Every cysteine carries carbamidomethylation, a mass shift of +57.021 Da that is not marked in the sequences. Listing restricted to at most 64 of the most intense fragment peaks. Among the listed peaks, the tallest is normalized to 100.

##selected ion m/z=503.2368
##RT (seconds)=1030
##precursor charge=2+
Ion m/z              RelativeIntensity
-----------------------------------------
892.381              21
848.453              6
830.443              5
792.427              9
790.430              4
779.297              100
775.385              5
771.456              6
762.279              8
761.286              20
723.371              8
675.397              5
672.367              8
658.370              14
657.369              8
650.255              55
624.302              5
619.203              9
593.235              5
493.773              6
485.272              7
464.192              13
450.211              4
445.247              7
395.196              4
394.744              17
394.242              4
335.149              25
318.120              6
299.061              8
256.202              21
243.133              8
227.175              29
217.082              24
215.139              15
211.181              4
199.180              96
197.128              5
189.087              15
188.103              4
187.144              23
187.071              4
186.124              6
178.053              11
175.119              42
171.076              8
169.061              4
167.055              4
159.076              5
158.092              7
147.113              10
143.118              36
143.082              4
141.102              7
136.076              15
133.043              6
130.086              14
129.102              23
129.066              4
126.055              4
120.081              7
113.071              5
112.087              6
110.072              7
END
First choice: LLEGEECR (high)
Monoisotopic mass: 1004.4597 Da
Intensity explained: 53%
Bond coverage: 7 of 7
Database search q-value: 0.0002
Stretches of unproven order: none
Peak annotations: [(112.087, "R-NH3 immonium"), (133.043, "C(cam) immonium"), (158.092, "y1-NH3"), (159.076, "int(EG-CO)"), (169.061, "int(EG-H2O)"), (175.119, "y1"), (187.071, "int(EG)"), (199.180, "a2"), (215.139, "int(LE-CO)"), (227.175, "b2"), (243.133, "int(LE)"), (318.120, "y2-NH3"), (335.149, "y2"), (464.192, "y3"), (593.235, "y4"), (650.255, "y5"), (761.286, "y6-H2O"), (779.297, "y6"), (892.381, "y7")]

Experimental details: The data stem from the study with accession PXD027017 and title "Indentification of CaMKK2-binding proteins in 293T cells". Material from Homo sapiens was analysed. Affinity pull-down of Flag-tagged CaMKK2 from 293T cells under cystine starvation to identify CaMKK2-binding proteins. Flag-CaMKK2 immunoprecipitate is compared with an empty vector Flag control. The sample: strain: HEK293T; material: cells; genotype: Flag empty vector; treatment: pull-down control (Flag empty vector); extract: anti-Flag immunoprecipitate. Peptides were produced with trypsin as the protease. Instrument used: Q Exactive. Fragmentation used: HCD.